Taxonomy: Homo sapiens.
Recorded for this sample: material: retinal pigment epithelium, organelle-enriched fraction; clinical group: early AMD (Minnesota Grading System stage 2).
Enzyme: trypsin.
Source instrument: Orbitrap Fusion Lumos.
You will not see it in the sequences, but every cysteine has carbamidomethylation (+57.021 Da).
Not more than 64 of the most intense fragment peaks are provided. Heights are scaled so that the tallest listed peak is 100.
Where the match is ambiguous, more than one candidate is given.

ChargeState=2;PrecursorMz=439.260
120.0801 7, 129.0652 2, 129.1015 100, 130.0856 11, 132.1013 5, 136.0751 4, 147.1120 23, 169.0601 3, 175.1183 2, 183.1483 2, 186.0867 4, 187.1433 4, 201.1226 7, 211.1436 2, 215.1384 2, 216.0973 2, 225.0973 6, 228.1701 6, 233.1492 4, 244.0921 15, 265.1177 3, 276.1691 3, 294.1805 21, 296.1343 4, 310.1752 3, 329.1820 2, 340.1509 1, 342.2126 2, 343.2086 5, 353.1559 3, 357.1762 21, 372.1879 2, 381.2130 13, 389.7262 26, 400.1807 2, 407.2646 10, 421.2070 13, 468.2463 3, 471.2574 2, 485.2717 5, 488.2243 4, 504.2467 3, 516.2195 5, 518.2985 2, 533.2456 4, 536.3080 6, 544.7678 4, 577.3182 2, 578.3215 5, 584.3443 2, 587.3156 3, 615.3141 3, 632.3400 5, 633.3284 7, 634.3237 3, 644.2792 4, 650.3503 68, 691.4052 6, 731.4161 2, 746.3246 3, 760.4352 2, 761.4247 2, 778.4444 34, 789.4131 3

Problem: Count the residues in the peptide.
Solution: It has 7 residues.

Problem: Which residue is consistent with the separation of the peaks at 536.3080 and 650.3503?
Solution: The spacing comes out at 114.0423. That corresponds to asparagine (N), residue mass 114.0429.

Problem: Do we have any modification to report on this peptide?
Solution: No, none.

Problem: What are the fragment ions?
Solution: 147.1120 y1 +K | 294.1805 y2 +F | 407.2646 y3 +L | 536.3080 y4 +E | 650.3503 y5 +N | 778.4444 y6 +K | 389.7262 y6++ | 228.1701 b2 +VK | 342.2126 b3 +N | 471.2574 b4 +E | 584.3443 b5 +L | 129.1015 y1-H2O | 130.0856 y1-NH3 | 276.1691 y2-H2O | 518.2985 y4-H2O | 632.3400 y5-H2O | 633.3284 y5-NH3 | 760.4352 y6-H2O | 761.4247 y6-NH3 | 381.2130 y6-NH3++ | 211.1436 b2-NH3 | 216.0973 int(NE-CO) | 244.0921 int(NE) | 357.1762 int(NEL) | 372.1879 int(KNE) | 485.2717 int(KNEL) | 504.2467 int(NELF) | 120.0801 immonium F

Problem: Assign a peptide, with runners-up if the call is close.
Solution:
1. VKNELFK: firm
Looks chimeric with: SHAGYQTI [z=2] - 132.1013 y1 | 225.0973 b2 | 233.1492 y2 | 296.1343 b3 | 353.1559 b4 | 516.2195 b5 | 644.2792 b6